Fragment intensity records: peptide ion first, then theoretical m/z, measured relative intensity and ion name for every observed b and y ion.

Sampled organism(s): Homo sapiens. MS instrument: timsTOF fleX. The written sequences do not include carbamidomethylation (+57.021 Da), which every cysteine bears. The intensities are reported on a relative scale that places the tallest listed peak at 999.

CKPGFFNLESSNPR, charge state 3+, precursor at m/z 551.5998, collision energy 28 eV
547.2604 : 898 (b9(2+)), 590.2755 : 468 (b5)
634.2924 : 999 (b11(2+)), 851.3869 : 367 (b7)
916.4483 : 480 (y8), 964.4709 : 316 (b8)
1063.5167 : 632 (y9)

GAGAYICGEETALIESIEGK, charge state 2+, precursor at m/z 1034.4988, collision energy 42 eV
879.3665 : 705 (b9), 888.5037 : 196 (y8)
959.5408 : 999 (y9), 1008.4091 : 490 (b10)
1060.5885 : 881 (y10)

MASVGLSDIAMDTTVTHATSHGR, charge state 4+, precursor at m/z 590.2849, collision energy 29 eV
446.2068 : 223 (b5), 559.2908 : 271 (b6)
856.9047 : 475 (y16(2+)), 866.4227 : 562 (y8)
874.4339 : 592 (b9), 900.4207 : 999 (y17(2+))
901.4266 : 795 (b18(2+)), 945.4710 : 262 (b10)
956.9627 : 601 (y18(2+)), 965.4911 : 262 (y9)
985.4734 : 136 (y19(2+)), 1066.5388 : 485 (y10)

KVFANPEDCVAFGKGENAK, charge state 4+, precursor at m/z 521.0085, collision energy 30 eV
518.2569 : 269 (y5), 648.3061 : 999 (y12(2+))
703.3734 : 128 (y7), 718.3373 : 141 (b13(2+))
850.4418 : 487 (y8), 875.4169 : 192 (b16(2+))
901.4414 : 909 (b8), 921.4789 : 768 (y9)
927.4280 : 525 (y17(2+)), 1020.5472 : 295 (y10)
1061.4720 : 128 (b9)

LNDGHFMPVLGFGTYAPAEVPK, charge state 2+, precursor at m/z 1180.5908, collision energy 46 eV
815.3505 : 514 (b7), 975.5146 : 309 (y9)
1011.4717 : 162 (b9), 1032.5360 : 323 (y10)
1181.5771 : 999 (b11)

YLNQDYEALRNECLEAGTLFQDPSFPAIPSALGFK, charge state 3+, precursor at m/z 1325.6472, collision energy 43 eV
926.3890 : 379 (b7), 997.0251 : 505 (y19(2+))
1000.5826 : 252 (y10), 1070.9839 : 410 (b18(2+))
1097.0649 : 999 (y21(2+)), 1127.5259 : 326 (b19(2+))
1147.6510 : 315 (y11)

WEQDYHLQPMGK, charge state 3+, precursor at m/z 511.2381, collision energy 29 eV
599.2698 : 662 (b9(2+)), 673.3139 : 986 (y11(2+))
673.3702 : 387 (y6), 693.3008 : 737 (b11(2+))
722.2780 : 999 (b5), 810.4291 : 350 (y7)
859.3369 : 125 (b6), 972.4210 : 450 (b7)
973.4924 : 125 (y8), 1088.5193 : 687 (y9)
1216.5779 : 599 (y10)